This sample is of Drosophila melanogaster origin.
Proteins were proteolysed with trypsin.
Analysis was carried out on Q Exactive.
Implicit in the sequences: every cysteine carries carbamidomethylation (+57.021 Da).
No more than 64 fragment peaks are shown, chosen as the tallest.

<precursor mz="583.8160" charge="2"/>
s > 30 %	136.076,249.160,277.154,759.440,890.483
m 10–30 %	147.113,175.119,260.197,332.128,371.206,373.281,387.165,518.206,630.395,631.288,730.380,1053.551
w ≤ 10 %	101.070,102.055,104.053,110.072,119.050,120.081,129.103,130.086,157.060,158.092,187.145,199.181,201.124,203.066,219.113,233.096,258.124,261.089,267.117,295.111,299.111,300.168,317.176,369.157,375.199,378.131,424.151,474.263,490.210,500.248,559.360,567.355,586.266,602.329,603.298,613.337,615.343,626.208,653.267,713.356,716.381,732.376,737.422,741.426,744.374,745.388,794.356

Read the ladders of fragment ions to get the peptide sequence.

With a charge of 2+, the precursor at m/z 583.8160 amounts to 1165.617 Da as a neutral molecule.

Start at 19.018 (water plus a proton) and follow the y series from the C-terminus:
y1 147.113: +128.095 = K
y2 260.197: +113.084 = L/I
y3 373.281: +113.084 = L/I
y4 559.360: +186.079 = W
y5 630.395: +71.035 = A
y6 759.440: +129.045 = E
y7 890.483: +131.043 = M
y8 1053.551: +163.068 = Y
Gap from the last y ion to MH+: 113.07 = L/I

Series: b; read from: N-terminus; start: a proton (1.007):
b2 277.154: +276.147 = a gap that fits L/I + Y (order open)
b ion 794.356: +517.202 = an unread stretch
MH+ - H2O - last b ion: 354.26 = an unread stretch

IYMEAWLLK is the matched peptide, and its calculated mass is 1165.621 Da. These steps cannot tell L from I.

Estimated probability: 99%
Peak annotations: 147.113 y1 | 260.197 y2 | 373.281 y3 | 559.360 y4 | 630.395 y5 | 759.440 y6 | 890.483 y7 | 1053.551 y8 | 277.154 b2 | 794.356 b6 | 129.103 y1-H2O | 130.086 y1-NH3 | 741.426 y6-H2O | 249.160 a2 | 233.096 internal ME-CO | 258.124 internal AW | 261.089 internal ME | 267.117 internal YM-CO | 295.111 internal YM | 300.168 internal WL | 332.128 internal MEA | 369.157 internal EAW-H2O | 371.206 internal AWL | 387.165 internal EAW | 424.151 internal YME | 500.248 internal EAWL | 518.206 internal MEAW | 102.055 imm. E | 104.053 imm. M | 136.076 imm. Y